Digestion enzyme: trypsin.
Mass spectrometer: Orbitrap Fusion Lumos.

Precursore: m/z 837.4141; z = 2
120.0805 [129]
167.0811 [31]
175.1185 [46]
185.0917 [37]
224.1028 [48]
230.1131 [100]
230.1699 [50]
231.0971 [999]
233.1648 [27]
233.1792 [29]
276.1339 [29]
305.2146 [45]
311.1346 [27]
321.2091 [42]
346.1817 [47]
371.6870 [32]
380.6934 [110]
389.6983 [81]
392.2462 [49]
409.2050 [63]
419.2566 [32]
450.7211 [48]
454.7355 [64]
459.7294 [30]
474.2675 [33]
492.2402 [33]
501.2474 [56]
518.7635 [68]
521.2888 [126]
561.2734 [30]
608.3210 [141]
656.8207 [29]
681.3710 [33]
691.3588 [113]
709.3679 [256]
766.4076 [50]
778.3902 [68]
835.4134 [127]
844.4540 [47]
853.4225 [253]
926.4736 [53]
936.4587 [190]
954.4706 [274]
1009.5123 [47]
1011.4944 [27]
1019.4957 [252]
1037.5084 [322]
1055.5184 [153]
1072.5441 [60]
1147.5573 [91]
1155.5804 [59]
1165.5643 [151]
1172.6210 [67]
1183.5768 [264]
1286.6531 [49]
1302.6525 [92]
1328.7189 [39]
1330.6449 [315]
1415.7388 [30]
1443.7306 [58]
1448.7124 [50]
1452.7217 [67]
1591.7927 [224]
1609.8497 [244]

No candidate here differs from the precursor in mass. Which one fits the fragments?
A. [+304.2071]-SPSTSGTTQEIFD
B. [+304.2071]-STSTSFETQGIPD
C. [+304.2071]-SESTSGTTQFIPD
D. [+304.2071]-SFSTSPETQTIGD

C; [+304.2071]-SESTSGTTQFIPD.

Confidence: firm, 99%
Peak annotations: imm(F) (120.0805) | internal TQ (230.1131) | y2 (231.0971) | internal QF (276.1339) | tag ion (305.2146) | b1 (392.2462) | b2 (521.2888) | b3 (608.3210) | a4 (681.3710) | b4-H2O (691.3588) | b4 (709.3679) | b5-H2O (778.3902) | b6-H2O (835.4134) | b6 (853.4225) | a7 (926.4736) | b7-H2O (936.4587) | b7 (954.4706) | b8-H2O (1037.5084) | b8 (1055.5184) | a9 (1155.5804) | b9-H2O (1165.5643) | b9 (1183.5768) | a10 (1302.6525) | b10 (1330.6449) | a11 (1415.7388) | b11 (1443.7306)